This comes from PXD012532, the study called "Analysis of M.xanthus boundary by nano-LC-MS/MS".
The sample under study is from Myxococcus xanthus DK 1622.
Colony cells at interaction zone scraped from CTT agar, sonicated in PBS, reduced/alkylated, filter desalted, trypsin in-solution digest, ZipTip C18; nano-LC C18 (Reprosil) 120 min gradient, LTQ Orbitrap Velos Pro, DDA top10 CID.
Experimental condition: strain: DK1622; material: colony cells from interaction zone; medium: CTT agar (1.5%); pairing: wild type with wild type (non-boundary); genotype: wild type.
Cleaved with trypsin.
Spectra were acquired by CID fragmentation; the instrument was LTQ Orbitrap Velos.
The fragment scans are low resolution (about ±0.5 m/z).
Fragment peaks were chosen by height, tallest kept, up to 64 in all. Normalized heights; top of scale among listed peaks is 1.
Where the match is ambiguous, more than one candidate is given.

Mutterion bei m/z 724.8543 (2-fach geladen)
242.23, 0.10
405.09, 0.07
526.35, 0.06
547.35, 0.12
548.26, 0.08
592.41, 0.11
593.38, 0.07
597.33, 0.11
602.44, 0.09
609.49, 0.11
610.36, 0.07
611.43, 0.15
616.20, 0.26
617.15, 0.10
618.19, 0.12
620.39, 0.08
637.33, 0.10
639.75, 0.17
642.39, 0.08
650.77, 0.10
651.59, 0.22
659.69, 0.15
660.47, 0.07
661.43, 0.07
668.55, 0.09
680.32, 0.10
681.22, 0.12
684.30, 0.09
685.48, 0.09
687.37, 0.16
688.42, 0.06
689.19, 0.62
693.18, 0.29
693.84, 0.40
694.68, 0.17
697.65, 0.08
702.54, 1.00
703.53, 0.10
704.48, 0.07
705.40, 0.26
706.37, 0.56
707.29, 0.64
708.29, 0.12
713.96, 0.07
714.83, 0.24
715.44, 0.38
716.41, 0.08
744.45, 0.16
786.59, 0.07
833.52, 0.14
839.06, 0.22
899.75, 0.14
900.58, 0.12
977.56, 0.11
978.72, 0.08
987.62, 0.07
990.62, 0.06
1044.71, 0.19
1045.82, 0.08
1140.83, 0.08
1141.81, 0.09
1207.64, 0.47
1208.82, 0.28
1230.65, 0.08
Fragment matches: 744.45 y7; 987.62 y10; 1207.64 y12; 668.55 y13(2+); 242.23 b2; 705.40 b7; 833.52 b8; 1230.65 b12; 651.59 b13(2+); 687.37 b7-H2O; 715.44 p-H2O(2+); 1208.82 y12 iso1
Best match: IQYGGSVKPDNAAE
Estimated confidence: almost certain
Elemental formula: C62H97N17O23 | Calculated monoisotopic mass: 1447.6943 Da | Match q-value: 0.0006 | Protein: Triosephosphate isomerase (tpiA, Q1D8I9) | Species: Myxococcus xanthus | Order not shown by the fragments: Y3-G4, G5-V7, P9-A12